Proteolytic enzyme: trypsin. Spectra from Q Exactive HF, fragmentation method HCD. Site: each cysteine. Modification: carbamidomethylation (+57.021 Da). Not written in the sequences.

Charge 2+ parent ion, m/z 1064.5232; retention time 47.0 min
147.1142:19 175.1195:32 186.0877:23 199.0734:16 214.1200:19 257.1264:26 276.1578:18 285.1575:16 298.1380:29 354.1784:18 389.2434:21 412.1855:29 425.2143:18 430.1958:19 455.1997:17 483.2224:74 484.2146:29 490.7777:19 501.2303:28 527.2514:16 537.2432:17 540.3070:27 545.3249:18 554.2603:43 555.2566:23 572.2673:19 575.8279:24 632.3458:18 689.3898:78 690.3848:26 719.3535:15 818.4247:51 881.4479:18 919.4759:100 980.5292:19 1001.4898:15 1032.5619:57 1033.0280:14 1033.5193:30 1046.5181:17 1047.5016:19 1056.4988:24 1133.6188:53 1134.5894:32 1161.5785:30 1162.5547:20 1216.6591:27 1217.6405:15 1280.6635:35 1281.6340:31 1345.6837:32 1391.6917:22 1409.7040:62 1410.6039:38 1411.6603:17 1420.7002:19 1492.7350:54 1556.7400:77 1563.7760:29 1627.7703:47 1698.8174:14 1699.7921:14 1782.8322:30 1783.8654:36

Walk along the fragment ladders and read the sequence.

For the precursor at m/z 1064.5232 in charge state 2+, the neutral mass is 2127.032 Da.

y series | from C-terminus | start H2O + H+ (19.018):
y1 147.1142: +128.0964 = K
y2 276.1578: +129.0436 = E
y3 389.2434: +113.0856 = L/I
y(n) 545.3249: +156.0815 = a gap that fits R, or G + V (order open)
y(n) 689.3898: +144.0649 = a gap that fits G + S (order open)
y(n) 818.4247: +129.0349 = E
y(n) 919.4759: +101.0512 = T
y(n) 1032.5619: +113.0860 = L/I
y(n) 1133.6188: +101.0569 = T
y(n) 1280.6635: +147.0447 = M(+15.99)
y(n) 1409.7040: +129.0405 = E
Step from the last y ion to MH+: 718.34 = an unread stretch

Take a proton (1.007) as the start and read the b series from the N-terminus:
b(n) 430.1958: +429.1885 = an unread stretch
b(n) 501.2303: +71.0345 = A
b(n) 572.2673: +71.0370 = A

Given the precursor mass, the b ion at 572.2673 and the y ion at 1409.7040 break bonds that are 147.08 apart: F

Combined: <429.1885>AAFEM[+15.9949]TLTE<144.0649><156.0815>LEK. These steps give only the mass of each gap. Mass does not tell L from I, so L stands for either.

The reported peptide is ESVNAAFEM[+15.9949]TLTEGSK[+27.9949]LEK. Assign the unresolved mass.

- ESVN: calculated 429.186, observed 429.1885
- GS: calculated 144.053, observed 144.0649
- K[+27.9949]: calculated 156.090, observed 156.0815
The whole peptide comes to 2127.004 Da, against 2127.032 measured.

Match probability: 90%
Assignments:
m/z 147.1142: y1
m/z 186.0877: NA internal
m/z 199.0734: b2-H2O
m/z 214.1200: VN internal
m/z 257.1264: NAA internal
m/z 276.1578: y2
m/z 285.1575: VNA internal
m/z 298.1380: b3-H2O
m/z 389.2434: y3
m/z 412.1855: b4-H2O
m/z 430.1958: b4
m/z 483.2224: b5-H2O
m/z 501.2303: b5
m/z 545.3249: y4
m/z 554.2603: b6-H2O
m/z 572.2673: b6
m/z 689.3898: y6
m/z 818.4247: y7
m/z 919.4759: y8
m/z 1032.5619: y9
m/z 1133.6188: y10
m/z 1280.6635: y11
m/z 1345.6837: y12-CH4SO
m/z 1391.6917: y12-H2O
m/z 1409.7040: y12
m/z 1556.7400: y13
m/z 1627.7703: y14
m/z 1698.8174: y15